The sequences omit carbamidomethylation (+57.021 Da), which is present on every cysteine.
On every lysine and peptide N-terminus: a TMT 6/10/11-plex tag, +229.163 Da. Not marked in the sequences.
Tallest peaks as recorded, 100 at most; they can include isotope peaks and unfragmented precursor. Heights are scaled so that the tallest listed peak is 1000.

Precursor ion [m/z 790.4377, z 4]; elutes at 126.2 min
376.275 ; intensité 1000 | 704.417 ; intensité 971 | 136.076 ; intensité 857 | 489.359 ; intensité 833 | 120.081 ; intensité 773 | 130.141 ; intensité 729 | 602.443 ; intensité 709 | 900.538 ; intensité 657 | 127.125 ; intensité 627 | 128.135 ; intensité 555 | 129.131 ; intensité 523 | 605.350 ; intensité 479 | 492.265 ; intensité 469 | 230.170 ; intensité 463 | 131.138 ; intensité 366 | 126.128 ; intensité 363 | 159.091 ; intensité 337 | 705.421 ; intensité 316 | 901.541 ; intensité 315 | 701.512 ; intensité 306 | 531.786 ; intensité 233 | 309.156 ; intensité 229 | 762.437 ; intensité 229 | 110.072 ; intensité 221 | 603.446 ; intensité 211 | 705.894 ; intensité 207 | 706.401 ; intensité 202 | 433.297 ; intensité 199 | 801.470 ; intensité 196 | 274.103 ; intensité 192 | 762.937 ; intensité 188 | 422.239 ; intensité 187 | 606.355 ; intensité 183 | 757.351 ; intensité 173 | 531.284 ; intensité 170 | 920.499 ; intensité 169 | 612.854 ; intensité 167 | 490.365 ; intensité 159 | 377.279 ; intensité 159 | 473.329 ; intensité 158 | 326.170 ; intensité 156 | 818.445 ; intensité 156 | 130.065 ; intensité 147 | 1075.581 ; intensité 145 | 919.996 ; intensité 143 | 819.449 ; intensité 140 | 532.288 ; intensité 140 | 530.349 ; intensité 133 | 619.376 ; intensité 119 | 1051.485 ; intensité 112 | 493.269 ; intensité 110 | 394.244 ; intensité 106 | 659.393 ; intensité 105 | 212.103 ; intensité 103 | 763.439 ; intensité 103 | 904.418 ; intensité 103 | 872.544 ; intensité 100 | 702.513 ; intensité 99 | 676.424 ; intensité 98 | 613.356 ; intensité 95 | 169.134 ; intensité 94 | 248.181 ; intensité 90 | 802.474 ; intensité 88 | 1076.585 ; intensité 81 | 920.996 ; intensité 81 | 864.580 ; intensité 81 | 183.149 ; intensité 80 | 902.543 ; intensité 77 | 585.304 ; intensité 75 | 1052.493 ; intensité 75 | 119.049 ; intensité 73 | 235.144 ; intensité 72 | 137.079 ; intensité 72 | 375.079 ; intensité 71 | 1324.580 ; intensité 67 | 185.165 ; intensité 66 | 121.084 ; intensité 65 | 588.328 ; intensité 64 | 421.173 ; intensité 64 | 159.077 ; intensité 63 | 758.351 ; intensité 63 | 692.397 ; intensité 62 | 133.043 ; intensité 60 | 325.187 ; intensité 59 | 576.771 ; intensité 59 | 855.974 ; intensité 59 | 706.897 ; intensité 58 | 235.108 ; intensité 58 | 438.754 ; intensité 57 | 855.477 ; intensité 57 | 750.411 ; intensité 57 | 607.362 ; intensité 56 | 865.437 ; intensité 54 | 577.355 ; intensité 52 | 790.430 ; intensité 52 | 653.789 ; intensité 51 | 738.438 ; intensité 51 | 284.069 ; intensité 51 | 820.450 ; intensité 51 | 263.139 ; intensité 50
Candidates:
- FDLVPVPPNLYGDFFTGDAYVILK [very strong]
Chemical formula: C148[13C]8H230N28[15N]2O39
Monoisotopic mass: 3157.7146 Da
Bond coverage: 10 of 23
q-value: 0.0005
Taxon: Bos taurus
Order not shown by the fragments: F1-D2, P7-A19
Peak assignments:
120.08: imm. F
121.08: imm. F M+1
126.13: reporter
127.13: reporter
128.14: reporter
129.13: reporter
130.14: reporter
131.14: reporter
136.08: imm. Y
137.08: imm. Y M+1
159.08: int TG
212.10: int PN
230.17: cleaved tag
235.11: int AY
235.14: int YV-CO
263.14: int YV
274.10: int TGD
309.16: int PPN
325.19: int PNL
376.28: y1+
377.28: y1+ M+1
421.17: int FTGD
422.24: int PPNL
489.36: y2+
490.37: y2+ M+1
492.27: b2+
493.27: b2+ M+1
577.36: a3+
585.30: int PPNLY
602.44: y3+
603.45: y3+ M+1
605.35: b3+
606.36: b3+ M+1
607.36: b3+ M+2
676.42: a4+
701.51: y4+
702.51: y4+ M+1
704.42: b4+
705.42: b4+ M+1
790.43: prec++++
801.47: b5+
802.47: b5+ M+1
864.58: y5+
872.54: a6+
900.54: b6+
901.54: b6+ M+1
902.54: b6+ M+2

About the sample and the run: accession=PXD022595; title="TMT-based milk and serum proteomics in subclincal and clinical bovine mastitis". The sample material stems from Bos taurus. Recorded for this sample: material: serum. The digestion used trypsin. The mass spectrometer used for acquisition was Q Exactive.